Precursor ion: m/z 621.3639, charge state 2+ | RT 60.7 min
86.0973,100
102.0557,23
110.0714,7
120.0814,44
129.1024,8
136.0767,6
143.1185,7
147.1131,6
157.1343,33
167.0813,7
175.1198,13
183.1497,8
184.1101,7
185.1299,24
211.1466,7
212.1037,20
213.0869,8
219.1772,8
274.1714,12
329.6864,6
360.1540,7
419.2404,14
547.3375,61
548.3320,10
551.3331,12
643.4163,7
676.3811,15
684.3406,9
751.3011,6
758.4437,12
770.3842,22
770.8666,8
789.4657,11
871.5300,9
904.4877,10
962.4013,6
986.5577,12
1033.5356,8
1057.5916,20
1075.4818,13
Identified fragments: imm L/I = 86.0973, imm E = 102.0557, a2+ = 157.1343, y1+ = 175.1198, b2+ = 185.1299, y5+ = 643.4163, y6+ = 758.4437, y7+ = 871.5300, y8+ = 986.5577, y9+ = 1057.5916
Matches:
1. ALADLDELLIR (prob. 99%)
Molecular formula: C55H96N14O18; Precursor error: +8.5 ppm; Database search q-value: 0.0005; Source protein: Basement membrane-specific heparan sulfate proteoglycan core protein (HSPG2, P98160); Neutral mass: 1240.713 Da; Specificity: one end was not made by the enzyme; Order not shown by the fragments: A1-L2, E7-I10

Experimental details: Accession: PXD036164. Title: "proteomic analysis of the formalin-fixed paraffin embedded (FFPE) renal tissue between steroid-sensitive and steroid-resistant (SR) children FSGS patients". The sample derives from Homo sapiens. Protein cleavage by trypsin. Precursors were fragmented using HCD; instrument: Q Exactive HF.